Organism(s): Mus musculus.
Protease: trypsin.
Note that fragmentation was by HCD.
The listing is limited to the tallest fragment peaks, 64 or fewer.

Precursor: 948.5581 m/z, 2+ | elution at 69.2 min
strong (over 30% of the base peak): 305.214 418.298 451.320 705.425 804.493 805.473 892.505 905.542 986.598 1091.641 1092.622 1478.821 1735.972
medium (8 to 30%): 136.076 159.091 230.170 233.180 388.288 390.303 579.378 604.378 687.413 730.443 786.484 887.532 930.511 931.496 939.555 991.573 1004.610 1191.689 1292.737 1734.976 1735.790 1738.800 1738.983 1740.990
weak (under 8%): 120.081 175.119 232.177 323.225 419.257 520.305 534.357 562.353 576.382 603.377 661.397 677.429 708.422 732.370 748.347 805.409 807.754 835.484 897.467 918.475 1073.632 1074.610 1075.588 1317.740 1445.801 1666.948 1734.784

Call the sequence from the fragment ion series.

Precursor: m/z 948.5581; charge: 2+; neutral mass: 1895.102 Da.

The y-ion series, read from the C-terminus, with a start of 19.018 (water plus a proton):
y1 451.320: +432.302 = K(+304.21)
y2 579.378: +128.058 = Q
y3 708.422: +129.044 = E
y4 805.473: +97.051 = P
y5 892.505: +87.032 = S
y6 991.573: +99.068 = V
y7 1092.622: +101.049 = T
y8 1191.689: +99.067 = V
y9 1292.737: +101.048 = T
y10 1478.821: +186.084 = W
From the final y ion to the whole peptide (MH+): 417.29 = L/I with the terminal +304.21

b series, reading in from the N-terminus, initial value a proton (1.007):
b1 418.298: +417.291 = L/I with the terminal +304.21
b2 604.378: +186.080 = W
b3 705.425: +101.047 = T
b4 804.493: +99.068 = V
b5 905.542: +101.049 = T
b6 1004.610: +99.068 = V
b7 1091.641: +87.031 = S
b9 1317.740: +226.099 = possibly E + P
b10 1445.801: +128.061 = Q
Subtracting water and the last b ion from MH+: 432.30 = K(+304.21)

The spectrum matches [TMTpro]-IWTVTVSPEQK[TMTpro], whose calculated mass is 1895.101 Da. These steps cannot tell L from I.

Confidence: 99%
Fragment assignments:
imm W	159.091
tag ion	305.214
a_1	390.303
b_1	418.298
y_1	451.320
y_2-NH3	562.353
a_2	576.382
y_2	579.378
b_2	604.378
a_3	677.429
b_3-H2O	687.413
b_3	705.425
y_3	708.422
b_4-H2O	786.484
b_4	804.493
y_4	805.473
b_5-H2O	887.532
y_5	892.505
b_5	905.542
parent-H2O++	939.555
b_6-H2O	986.598
y_6	991.573
b_6	1004.610
b_7-H2O	1073.632
y_7-H2O	1074.610
y_7-NH3	1075.588
b_7	1091.641
y_7	1092.622
y_8	1191.689
y_9	1292.737
b_9	1317.740
b_10	1445.801
y_10	1478.821